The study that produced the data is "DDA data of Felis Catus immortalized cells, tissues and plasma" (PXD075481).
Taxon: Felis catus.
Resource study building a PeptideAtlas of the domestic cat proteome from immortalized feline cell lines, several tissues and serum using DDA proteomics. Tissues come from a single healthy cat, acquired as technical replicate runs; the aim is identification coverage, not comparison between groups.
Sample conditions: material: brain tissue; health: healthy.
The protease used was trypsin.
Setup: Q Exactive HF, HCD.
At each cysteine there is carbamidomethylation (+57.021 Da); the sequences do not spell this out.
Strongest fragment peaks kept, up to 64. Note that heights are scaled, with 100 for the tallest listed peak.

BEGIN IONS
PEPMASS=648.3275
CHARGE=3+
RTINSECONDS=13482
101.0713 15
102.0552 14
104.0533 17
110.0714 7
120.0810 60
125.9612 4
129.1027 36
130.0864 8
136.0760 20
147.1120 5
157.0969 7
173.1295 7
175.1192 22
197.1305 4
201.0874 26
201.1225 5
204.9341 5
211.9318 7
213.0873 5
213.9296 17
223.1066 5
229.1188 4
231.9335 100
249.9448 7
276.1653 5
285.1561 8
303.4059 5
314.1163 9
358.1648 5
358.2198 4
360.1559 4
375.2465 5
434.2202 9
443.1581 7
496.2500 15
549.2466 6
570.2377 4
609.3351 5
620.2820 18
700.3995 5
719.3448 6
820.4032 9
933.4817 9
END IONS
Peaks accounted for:
| m/z | ion |
|---|---|
| 175.1192 | y1 +R |
| 434.2202 | y3 +MQ |
| 549.2466 | y4 +D |
| 620.2820 | y5 +A |
| 719.3448 | y6 +V |
| 820.4032 | y7 +T |
| 933.4817 | y8 +L |
| 314.1163 | b3 +[Gln->pyro-Glu]-QMA |
| 443.1581 | b4 +E |
| 285.1561 | internal-AVN |
| 101.0713 | imm(Q) |
| 102.0552 | imm(E) |
| 104.0533 | imm(M) |
What it could be:
1) [Gln->pyro-Glu]-QMAEIAVNAVLTVADMQR (99%)
Theoretical neutral mass: 1941.9652 Da
Precursor error: -2.3 ppm
Cleavages seen: 9 of 17
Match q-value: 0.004
Measured neutral mass: 1941.961 Da
Order taken from the database: Q1-A3, I5-V10, M16-Q17